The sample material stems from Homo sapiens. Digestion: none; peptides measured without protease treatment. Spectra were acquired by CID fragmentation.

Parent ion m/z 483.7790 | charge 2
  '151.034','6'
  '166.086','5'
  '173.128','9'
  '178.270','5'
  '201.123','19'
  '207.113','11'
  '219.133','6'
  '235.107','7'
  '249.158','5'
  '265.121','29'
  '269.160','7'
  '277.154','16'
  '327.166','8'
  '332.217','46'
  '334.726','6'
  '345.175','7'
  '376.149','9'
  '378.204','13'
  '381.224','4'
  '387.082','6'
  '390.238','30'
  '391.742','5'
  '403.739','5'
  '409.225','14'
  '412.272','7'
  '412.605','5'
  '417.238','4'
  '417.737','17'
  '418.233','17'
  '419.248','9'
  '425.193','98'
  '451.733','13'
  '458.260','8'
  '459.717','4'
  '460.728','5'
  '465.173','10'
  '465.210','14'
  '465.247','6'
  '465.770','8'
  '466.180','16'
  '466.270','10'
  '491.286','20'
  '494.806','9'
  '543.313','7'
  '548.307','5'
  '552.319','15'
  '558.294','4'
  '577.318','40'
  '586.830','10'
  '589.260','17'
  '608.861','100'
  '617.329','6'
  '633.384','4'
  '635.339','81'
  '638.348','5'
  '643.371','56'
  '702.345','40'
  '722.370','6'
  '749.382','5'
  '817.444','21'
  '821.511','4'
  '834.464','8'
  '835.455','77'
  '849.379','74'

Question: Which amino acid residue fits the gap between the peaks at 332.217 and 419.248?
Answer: For a gap of 87.031, the match is serine (S), with residue mass 87.032.

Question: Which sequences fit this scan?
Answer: IYITGSSII [98%]

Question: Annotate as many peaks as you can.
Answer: 249.16 [a2], 277.15 [b2], 332.22 [y3], 345.18 [int. GSSI], 378.20 [int. YIT], 390.24 [b3], 419.25 [y4], 458.26 [y5-H2O], 491.29 [b4], 548.31 [b5], 577.32 [y6], 617.33 [b6-H2O], 635.34 [b6], 722.37 [b7], 817.44 [b8-H2O], 835.46 [b8]